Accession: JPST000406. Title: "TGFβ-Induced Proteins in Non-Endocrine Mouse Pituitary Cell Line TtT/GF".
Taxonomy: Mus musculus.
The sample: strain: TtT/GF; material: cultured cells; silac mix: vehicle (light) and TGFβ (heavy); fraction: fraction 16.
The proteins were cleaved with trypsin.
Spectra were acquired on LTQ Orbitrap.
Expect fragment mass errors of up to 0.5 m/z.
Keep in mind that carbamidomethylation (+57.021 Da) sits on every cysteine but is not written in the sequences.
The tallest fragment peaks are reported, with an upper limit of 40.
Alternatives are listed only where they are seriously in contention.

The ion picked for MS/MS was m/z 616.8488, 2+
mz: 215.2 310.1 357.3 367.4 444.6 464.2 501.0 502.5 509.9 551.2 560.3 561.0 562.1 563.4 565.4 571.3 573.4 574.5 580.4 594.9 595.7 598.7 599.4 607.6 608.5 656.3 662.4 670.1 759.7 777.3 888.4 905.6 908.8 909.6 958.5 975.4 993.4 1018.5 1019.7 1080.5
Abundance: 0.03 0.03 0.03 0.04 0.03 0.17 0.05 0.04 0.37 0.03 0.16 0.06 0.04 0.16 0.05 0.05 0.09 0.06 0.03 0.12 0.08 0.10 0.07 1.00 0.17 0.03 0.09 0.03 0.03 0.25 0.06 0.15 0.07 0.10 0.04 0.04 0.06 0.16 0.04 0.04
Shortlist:
* ITLQDVVSHSK[Label:13C(6)] | very strong
Cleavages seen: 9 of 10
Organism: Mus musculus
Interpreted peaks:
  464.2 y(4)
  563.4 y(5) +V
  662.4 y(6) +V
  777.3 y(7) +D
  905.6 y(8) +Q
  1018.5 y(9) +L
  509.9 y(9)++
  560.3 y(10)++ +T
  215.2 b(2) +IT
  571.3 b(5) +LQD
  670.1 b(6) +V
  993.4 b(9) +VSH
  1080.5 b(10) +S
  888.4 y(8)-NH3
  310.1 b(3)-H2O
  975.4 b(9)-H2O
  607.6 prec-H2O++
  1019.7 y(9) isotope